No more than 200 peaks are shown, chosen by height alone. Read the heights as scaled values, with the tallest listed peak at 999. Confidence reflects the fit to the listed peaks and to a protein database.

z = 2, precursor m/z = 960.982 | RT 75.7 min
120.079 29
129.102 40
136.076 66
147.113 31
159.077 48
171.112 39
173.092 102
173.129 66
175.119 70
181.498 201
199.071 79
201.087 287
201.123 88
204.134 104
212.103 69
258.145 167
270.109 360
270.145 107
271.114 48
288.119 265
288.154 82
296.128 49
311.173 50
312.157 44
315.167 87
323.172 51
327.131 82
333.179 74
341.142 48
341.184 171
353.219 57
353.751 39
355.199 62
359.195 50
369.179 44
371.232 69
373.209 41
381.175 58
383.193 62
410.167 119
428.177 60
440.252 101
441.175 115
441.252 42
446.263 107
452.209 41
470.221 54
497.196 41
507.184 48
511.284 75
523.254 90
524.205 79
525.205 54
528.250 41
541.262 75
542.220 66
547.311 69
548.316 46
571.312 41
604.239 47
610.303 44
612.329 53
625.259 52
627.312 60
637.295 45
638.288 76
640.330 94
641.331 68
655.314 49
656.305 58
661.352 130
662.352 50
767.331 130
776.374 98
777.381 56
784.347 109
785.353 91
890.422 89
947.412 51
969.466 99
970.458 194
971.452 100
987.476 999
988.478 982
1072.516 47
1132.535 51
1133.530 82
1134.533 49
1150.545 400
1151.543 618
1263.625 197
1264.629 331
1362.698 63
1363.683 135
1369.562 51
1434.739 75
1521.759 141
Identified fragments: 987.476 -> y9; 988.478 -> y9 isotope; 1150.545 -> y10; 270.109 -> b3-H2O; 201.087 -> b2; 288.119 -> b3; 1263.625 -> y11; 970.458 -> y9-NH3; 258.145 -> SAV internal; 661.352 -> y6; 441.175 -> PNDN internal; 270.145 -> SIS-H2O internal; 446.263 -> y4; 204.134 -> y2; 173.092 -> a2; 969.466 -> y9-H2O; 776.374 -> y7; 640.330 -> b7-H2O; 890.422 -> y8; 201.123 -> SI internal; 315.167 -> y3-H2O; 327.131 -> PND internal; 288.154 -> SIS internal; 1133.530 -> y10-NH3; 541.262 -> b6-H2O; 333.179 -> y3; 212.103 -> PN internal; 371.232 -> ISAV internal; 547.311 -> y5; 641.331 -> b7-H2O isotope; 173.129 -> SI-CO internal; 542.220 -> PNDNT internal; 136.076 -> Imm-Y; 1362.698 -> y12; 383.193 -> b4-H2O; 777.381 -> y7 isotope; 470.221 -> b5-H2O; 1132.535 -> y10-H2O; 359.195 -> SISA internal; 662.352 -> y6 isotope; 1134.533 -> y10-NH3 isotope; 159.077 -> SA internal; 271.114 -> b3-H2O isotope; 548.316 -> y5 isotope; 129.102 -> y1-H2O; 171.112 -> AV internal; 147.113 -> y1
ID: AESISAVLYPNDNTLEGK (0.99)
Modified residues: none
Theoretical neutral mass: 1919.9476 Da
Explained intensity: 61%
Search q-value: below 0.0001
Protein match: Alpha-1,4 glucan phosphorylase (TGME49_310670, S8EYF4)
Position in protein: 321-338
Protein's organism: Toxoplasma gondii
Neutral mass: 1919.949 Da
Order not shown by the fragments: A1-E2, I4-A6

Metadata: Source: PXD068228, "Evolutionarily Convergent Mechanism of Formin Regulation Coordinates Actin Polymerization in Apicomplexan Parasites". The sample is from Toxoplasma gondii ME49. Recorded for this sample: strain: ME49; extract: in-gel tryptic digest. Digestion: trypsin. Instrument for these spectra: Orbitrap Eclipse.